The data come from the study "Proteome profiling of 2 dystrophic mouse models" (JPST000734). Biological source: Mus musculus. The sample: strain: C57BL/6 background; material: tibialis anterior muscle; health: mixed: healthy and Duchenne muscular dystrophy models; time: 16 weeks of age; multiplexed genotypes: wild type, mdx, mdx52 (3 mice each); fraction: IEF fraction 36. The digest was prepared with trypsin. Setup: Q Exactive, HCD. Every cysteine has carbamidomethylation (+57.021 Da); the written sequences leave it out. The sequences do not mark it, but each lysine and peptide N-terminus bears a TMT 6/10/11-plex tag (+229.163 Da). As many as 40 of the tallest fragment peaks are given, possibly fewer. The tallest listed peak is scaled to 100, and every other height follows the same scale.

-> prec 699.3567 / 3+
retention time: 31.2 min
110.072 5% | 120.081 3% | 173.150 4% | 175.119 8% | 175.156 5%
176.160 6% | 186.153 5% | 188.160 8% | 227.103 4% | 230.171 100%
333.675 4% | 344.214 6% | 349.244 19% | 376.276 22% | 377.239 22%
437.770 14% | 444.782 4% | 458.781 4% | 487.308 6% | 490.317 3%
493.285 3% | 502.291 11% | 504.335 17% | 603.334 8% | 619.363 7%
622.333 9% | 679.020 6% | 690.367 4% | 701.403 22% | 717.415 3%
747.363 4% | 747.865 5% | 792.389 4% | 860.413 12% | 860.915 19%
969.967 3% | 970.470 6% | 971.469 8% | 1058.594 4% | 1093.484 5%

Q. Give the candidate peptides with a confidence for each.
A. {"FPESCQDEVRDQK": "high, 99%"}

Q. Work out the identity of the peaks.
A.
Imm-F	120.081
intact tag	230.171
a(1)	349.244
y(1)	376.276
b(1)	377.239
y(5) 2+	437.770
y(2)-NH3	487.308
y(6)-H2O 2+	493.285
y(6) 2+	502.291
y(2)	504.335
b(3)	603.334
y(3)	619.363
b(4)	690.367
y(10) 2+	747.363
y(10) 2+ isotope	747.865
y(12) 2+	860.413
y(12) 2+ isotope	860.915
b(7)	1093.484